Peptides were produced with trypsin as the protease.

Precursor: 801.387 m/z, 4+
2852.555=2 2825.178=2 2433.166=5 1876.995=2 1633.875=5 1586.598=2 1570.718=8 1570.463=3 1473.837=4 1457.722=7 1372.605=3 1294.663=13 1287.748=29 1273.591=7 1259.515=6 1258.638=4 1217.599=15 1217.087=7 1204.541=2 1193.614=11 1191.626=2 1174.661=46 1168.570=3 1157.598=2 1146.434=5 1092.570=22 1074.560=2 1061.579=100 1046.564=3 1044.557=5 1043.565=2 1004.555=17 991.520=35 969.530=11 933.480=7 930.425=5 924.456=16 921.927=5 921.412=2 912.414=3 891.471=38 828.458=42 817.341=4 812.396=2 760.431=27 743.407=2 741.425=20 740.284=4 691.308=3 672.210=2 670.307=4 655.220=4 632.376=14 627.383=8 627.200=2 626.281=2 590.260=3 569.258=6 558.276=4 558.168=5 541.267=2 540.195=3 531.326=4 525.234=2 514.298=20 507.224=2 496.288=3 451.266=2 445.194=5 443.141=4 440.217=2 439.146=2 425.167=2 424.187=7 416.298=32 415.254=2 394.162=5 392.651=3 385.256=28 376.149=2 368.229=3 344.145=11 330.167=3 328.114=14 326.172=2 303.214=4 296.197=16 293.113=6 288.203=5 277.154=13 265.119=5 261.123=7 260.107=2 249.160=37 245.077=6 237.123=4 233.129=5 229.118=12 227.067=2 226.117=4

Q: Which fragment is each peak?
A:
| m/z | ion |
|---|---|
| 227.067 | internal ED-H2O |
| 229.118 | internal VE |
| 245.077 | internal ED |
| 260.107 | internal MQ |
| 296.197 | b3-H2O |
| 303.214 | y2 |
| 328.114 | internal DPD |
| 330.167 | internal TVE |
| 344.145 | internal VED |
| 416.298 | y3 |
| 425.167 | internal DPDP |
| 443.141 | internal DPDD |
| 445.194 | internal TVED |
| 514.298 | y4-NH3 |
| 531.326 | y4 |
| 540.195 | internal PDPDD |
| 558.168 | internal PDDDD |
| 558.276 | b5 |
| 632.376 | y5 |
| 655.220 | internal PDPDDD |
| 672.210 | internal PDDDDN |
| 743.407 | y6-NH3 |
| 760.431 | y6 |
| 891.471 | y7 |
| 1004.555 | y8 |
| 1043.565 | y9-H2O |
| 1044.557 | y9-NH3 |
| 1061.579 | y9 |
| 1168.570 | y20²⁺ |
| 1174.661 | y10 |
| 1217.087 | y21²⁺ |
| 1217.599 | y21²⁺ 13C |
| 1287.748 | y11 |
| 1473.837 | y13 |
| 1633.875 | y14 |
| 2433.166 | y21 |

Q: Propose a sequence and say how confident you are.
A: {"ITVEDPDPDDDDNKC(cam)SVLIGLMQTDIRK": "99%"}

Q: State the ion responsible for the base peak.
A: Assignment for m/z 1061.579: y9, i.e. the last 9 residues (GLMQTDIRK), charge 1+.

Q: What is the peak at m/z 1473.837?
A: The peak at m/z 1473.837 belongs to y13, i.e. the last 13 residues (SVLIGLMQTDIRK), charge 1+.

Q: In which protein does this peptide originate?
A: Calpain (P27730), residues 446 to 473 (not unique: other genes encoding it, 1).